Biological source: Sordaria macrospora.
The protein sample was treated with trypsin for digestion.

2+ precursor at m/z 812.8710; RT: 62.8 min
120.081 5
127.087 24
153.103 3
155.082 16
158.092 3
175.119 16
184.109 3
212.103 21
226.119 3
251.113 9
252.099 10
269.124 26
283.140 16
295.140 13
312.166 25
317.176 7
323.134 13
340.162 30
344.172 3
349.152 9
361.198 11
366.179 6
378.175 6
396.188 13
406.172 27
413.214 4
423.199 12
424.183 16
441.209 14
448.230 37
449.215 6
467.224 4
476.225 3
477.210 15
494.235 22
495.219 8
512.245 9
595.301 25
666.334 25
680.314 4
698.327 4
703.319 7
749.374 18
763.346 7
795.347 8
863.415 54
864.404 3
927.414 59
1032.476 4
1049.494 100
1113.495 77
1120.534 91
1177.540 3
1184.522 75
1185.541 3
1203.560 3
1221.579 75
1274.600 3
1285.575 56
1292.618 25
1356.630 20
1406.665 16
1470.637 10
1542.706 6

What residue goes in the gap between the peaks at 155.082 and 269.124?
Measured gap 114.042 versus residue mass 114.043: a match to asparagine (N).

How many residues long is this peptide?
Length: 14 residues.

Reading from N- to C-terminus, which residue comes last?
R, that is, arginine.

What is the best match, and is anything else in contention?
GPNATAWNM[Oxidation]AFSWR
Estimated probability: 99%

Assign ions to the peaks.
y(8)-CH4SO (1049.494), y(9)-CH4SO (1120.534), y(8) (1113.495), y(10)-CH4SO (1221.579), y(9) (1184.522), y(7) (927.414), y(10) (1285.575), y(7)-CH4SO (863.415), y(3) (448.230), b(4) (340.162), b(3) (269.124), y(11)-CH4SO (1292.618), a(4) (312.166), y(5) (666.334), y(4) (595.301), a(2) (127.087), b(6)-H2O (494.235), int(PN) (212.103), y(6)-CH4SO (749.374), b(5)-NH3 (424.183), y(1) (175.119), y(12)-CH4SO (1406.665), b(2) (155.082), int(PNA) (283.140), b(5) (441.209), b(4)-NH3 (323.134), b(5)-H2O (423.199), y(2) (361.198), b(3)-NH3 (252.099), b(6) (512.245), b(3)-H2O (251.113), b(6)-NH3 (495.219), b(8)-NH3 (795.347), imm F (120.081), b(7)-H2O (680.314), b(7) (698.327), a(5) (413.214), y(2)-NH3 (344.172), int(PN-CO) (184.109), y(1)-NH3 (158.092)

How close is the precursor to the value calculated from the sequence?
From the calculated m/z, 812.8699, an error of +1.4 ppm follows.

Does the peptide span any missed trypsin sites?
No missed sites.

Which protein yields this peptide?
SGT1 protein (SMACR_03192, A0A8S9A196), residues 161 to 174.